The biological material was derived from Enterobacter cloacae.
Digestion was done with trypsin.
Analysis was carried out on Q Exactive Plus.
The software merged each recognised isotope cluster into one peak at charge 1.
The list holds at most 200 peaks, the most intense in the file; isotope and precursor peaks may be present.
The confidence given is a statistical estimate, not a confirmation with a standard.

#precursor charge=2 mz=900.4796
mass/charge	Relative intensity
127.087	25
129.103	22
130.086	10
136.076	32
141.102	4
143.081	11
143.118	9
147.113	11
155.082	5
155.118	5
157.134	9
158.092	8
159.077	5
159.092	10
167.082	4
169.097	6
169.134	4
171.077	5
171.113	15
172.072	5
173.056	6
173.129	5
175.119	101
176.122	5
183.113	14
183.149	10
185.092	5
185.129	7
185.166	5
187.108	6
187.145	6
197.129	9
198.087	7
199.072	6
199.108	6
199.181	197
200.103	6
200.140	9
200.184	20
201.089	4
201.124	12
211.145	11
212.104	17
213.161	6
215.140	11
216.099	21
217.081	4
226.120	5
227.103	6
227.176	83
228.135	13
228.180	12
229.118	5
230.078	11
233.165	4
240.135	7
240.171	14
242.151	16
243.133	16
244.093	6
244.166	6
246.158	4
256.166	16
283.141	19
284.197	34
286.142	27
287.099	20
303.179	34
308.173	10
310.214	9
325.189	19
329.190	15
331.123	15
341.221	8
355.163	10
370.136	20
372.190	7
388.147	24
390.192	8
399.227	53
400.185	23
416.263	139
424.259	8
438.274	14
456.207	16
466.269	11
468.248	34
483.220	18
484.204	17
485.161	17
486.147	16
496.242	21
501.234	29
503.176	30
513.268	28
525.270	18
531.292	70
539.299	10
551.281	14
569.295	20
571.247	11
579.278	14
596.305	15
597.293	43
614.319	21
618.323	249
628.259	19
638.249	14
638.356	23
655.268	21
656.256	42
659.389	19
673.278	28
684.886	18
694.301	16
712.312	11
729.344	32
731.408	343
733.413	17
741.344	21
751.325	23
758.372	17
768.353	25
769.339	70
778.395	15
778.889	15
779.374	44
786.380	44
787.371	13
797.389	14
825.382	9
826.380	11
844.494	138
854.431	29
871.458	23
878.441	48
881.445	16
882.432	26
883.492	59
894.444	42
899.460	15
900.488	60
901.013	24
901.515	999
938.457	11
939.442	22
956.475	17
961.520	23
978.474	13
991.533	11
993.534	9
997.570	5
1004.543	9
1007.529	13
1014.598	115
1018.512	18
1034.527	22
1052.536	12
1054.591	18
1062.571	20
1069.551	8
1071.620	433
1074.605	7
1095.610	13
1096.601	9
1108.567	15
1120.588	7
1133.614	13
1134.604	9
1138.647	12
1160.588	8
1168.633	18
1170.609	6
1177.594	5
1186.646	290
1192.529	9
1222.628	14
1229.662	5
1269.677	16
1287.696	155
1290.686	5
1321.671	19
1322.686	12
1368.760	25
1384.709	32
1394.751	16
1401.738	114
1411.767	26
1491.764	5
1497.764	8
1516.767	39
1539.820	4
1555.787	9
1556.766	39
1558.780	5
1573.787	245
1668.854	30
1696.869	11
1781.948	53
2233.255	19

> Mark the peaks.
175.119 y1+, 303.179 y2+, 416.263 y3+, 531.292 y4+, 618.323 y5+, 731.408 y6+, 844.494 y7+, 1014.598 y9+, 1071.620 y10+, 1186.646 y11+, 1287.696 y12+, 1401.738 y13+, 1516.767 y14+, 1573.787 y15+, 227.176 b2+, 284.197 b3+, 399.227 b4+, 513.268 b5+, 614.319 b6+, 729.344 b7+, 956.475 b10+, 1069.551 b11+, 1269.677 b13+, 1384.709 b14+, 158.092 y1-NH3+, 997.570 y9-NH3+, 1054.591 y10-NH3+, 1168.633 y11-H2O+, 1555.787 y15-H2O+, 1556.766 y15-NH3+, 778.395 y15-H2O++, 1668.854 y16-H2O+, 496.242 b5-NH3+, 596.305 b6-H2O+, 597.293 b6-NH3+, 712.312 b7-NH3+, 768.353 b8-H2O+, 769.339 b8-NH3+, 881.445 b9-H2O+, 882.432 b9-NH3+, 938.457 b10-H2O+, 939.442 b10-NH3+, 1052.536 b11-NH3+, 199.181 a2+, 900.488 precursor++, 143.118 int. LG-CO, 171.113 int. LG, 173.056 int. GD, 173.129 int. LS-CO, 183.113 int. LS-H2O, 198.087 int. NT-H2O, 199.072 int. TD-H2O, 201.124 int. LS, 216.099 int. NT, 217.081 int. TD, 228.135 int. GIG, 229.118 int. DL, 230.078 int. DN, 242.151 int. LQ, 286.142 int. LGD, 287.099 int. GDN, 331.123 int. DNT, 341.221 int. GIGL, 388.147 int. GDNT, 400.185 int. LGDN, 176.122 y1+ M+1, 200.184 a2+ M+1, 228.180 b2+ M+1, 778.889 y15-H2O++ M+1

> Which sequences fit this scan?
LLGDNTDGIGLLSDLQR, probability 99%

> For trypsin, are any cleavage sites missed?
Count: 0.